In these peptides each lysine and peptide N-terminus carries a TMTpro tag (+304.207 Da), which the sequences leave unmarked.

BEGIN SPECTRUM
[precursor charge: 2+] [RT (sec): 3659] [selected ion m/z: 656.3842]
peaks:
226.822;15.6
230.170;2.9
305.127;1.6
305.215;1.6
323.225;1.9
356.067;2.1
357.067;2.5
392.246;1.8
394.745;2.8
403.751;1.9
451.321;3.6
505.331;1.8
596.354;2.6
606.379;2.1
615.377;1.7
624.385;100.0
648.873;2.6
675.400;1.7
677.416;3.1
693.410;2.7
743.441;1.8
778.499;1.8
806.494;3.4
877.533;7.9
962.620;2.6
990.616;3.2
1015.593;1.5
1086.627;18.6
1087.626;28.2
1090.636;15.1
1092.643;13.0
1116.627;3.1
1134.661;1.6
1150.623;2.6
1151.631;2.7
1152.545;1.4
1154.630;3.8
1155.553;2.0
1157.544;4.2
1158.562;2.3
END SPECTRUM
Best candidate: SITSLAIM(+15.99)R
Posterior probability: 70%
Other contenders: SITSLALM(+15.99)R (20%)
Mass alone cannot separate the I and L versions.
Assigned peaks (best match):
| m/z | ion |
|---|---|
| 305.127 | y2-NH3 |
| 305.215 | cleaved tag |
| 392.246 | b1 |
| 505.331 | b2 |
| 606.379 | b3 |
| 624.385 | prec-CH4SO++ |
| 675.400 | b4-H2O |
| 693.410 | b4 |
| 743.441 | y7-CH4SO |
| 778.499 | a5 |
| 806.494 | b5 |
| 877.533 | b6 |
| 962.620 | a7 |
| 990.616 | b7 |

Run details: The sample under study is from Bdellovibrio bacteriovorus HD100. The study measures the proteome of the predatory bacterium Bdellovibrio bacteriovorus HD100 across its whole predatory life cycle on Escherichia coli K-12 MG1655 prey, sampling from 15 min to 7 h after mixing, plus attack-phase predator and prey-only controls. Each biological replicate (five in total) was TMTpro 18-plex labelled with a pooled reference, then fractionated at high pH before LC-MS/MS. Experimental condition: strain: HD100 and K-12 MG1655; material: cell pellet; genotype: wild type; medium: Ca/HEPES buffer. The proteins underwent trypsin digestion. Instrument: Orbitrap Fusion Lumos.